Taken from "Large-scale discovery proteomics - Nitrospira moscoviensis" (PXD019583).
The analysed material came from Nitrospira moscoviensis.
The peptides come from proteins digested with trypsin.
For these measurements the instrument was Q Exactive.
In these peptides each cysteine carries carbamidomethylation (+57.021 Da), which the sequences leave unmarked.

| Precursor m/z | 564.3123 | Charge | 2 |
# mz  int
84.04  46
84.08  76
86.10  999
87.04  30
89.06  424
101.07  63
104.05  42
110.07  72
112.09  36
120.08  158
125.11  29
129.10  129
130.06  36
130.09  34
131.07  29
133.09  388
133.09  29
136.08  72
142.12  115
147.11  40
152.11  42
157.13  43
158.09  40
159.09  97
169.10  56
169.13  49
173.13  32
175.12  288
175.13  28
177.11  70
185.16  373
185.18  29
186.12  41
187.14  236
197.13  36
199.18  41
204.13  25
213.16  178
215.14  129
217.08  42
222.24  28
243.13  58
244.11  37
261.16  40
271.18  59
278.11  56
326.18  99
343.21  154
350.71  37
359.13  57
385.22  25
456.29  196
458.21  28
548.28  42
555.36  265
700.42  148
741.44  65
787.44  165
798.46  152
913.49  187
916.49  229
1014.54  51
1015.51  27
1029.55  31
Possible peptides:
1) LTDGWVLPAR, 99%
Mods: none
Calculated mass: 1126.6135 Da
Precursor mass error: -3.1 ppm
Share of listed intensity explained: 54%
Backbone bonds with an ion: 8 of 9
Taxon: Nitrospira moscoviensis
Neutral mass: 1126.610 Da
Residues the ladder does not order: P8-A9
Assignments: Imm-L/I = 86.10 | Imm-R-NH3 = 112.09 | y1-NH3 = 158.09 | Imm-W = 159.09 | internal-PA = 169.10 | y1 = 175.12 | internal-VL-CO = 185.16 | a2 = 187.14 | b2-H2O = 197.13 | internal-VL = 213.16 | b2 = 215.14 | internal-TD = 217.08 | internal-GW = 244.11 | y3-NH3 = 326.18 | y3 = 343.21 | internal-DGW = 359.13 | y4 = 456.29 | y5 = 555.36 | y6 = 741.44 | y7 = 798.46 | y8 = 913.49 | y9 = 1014.54